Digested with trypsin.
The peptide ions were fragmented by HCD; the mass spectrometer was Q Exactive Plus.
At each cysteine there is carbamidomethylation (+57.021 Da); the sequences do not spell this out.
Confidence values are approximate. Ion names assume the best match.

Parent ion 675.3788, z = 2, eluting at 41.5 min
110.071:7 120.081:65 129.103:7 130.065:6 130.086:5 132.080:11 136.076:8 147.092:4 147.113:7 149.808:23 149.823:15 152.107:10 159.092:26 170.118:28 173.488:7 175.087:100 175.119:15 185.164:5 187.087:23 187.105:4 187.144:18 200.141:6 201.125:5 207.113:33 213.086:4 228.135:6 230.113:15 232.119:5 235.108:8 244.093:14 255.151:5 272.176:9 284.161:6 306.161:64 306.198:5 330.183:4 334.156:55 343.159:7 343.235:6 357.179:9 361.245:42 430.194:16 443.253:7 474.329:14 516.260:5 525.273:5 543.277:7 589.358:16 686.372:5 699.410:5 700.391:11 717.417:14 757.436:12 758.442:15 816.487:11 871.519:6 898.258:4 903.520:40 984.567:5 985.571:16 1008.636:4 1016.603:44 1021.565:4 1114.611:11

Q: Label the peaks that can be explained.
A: 147.113 -> y1+ +K, 361.245 -> y2+ +K(hib), 474.329 -> y3+ +L, 589.358 -> y4+ +D, 717.417 -> y5+ +Q, 816.487 -> y6+ +V, 903.520 -> y7+ +S, 1016.603 -> y8+ +L, 334.156 -> b2+ +FW, 129.103 -> y1-H2O+, 130.086 -> y1-NH3+, 343.235 -> y2-H2O+, 699.410 -> y5-H2O+, 700.391 -> y5-NH3+, 443.253 -> y7-H2O++, 516.260 -> b4-H2O+, 306.161 -> a2+, 200.141 -> internal VQ-CO, 201.125 -> internal LS, 228.135 -> internal VQ, 244.093 -> internal QD, 357.179 -> internal QDL, 430.194 -> internal SVQD, 120.081 -> imm(F), 159.092 -> imm(W)

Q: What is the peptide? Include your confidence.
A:
#1 FWLSVQDLK(hib)K, probability 90%

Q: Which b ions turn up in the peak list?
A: b2.